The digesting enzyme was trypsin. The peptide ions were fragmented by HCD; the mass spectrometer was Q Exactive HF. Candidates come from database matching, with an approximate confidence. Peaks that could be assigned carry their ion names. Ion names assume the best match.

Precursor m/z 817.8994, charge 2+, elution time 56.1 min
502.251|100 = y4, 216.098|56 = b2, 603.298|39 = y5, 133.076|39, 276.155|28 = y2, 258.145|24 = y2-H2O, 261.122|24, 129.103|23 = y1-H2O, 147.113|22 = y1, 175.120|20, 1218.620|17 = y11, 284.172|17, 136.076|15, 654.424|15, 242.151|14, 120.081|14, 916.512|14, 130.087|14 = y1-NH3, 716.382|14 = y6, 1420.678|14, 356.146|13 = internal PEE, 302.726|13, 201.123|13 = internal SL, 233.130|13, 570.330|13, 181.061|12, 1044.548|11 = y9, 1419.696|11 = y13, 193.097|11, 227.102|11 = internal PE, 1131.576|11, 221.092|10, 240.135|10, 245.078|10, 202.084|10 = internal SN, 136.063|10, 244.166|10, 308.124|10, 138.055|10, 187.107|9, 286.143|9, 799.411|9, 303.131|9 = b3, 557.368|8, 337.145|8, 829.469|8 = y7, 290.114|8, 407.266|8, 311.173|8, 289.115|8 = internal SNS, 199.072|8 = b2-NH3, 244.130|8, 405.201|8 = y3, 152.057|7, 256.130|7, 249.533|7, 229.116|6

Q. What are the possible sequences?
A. SQSNSSQSLLTPEEK (confident, 99%)

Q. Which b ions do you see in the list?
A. b2 and b3.

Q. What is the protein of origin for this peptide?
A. RRM domain-containing protein (pabp-2, Q93233, Caenorhabditis elegans), residues 58 to 72.

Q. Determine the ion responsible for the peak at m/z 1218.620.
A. That peak, m/z 1218.620, is y11: the last 11 residues (SSQSLLTPEEK), charge 1+.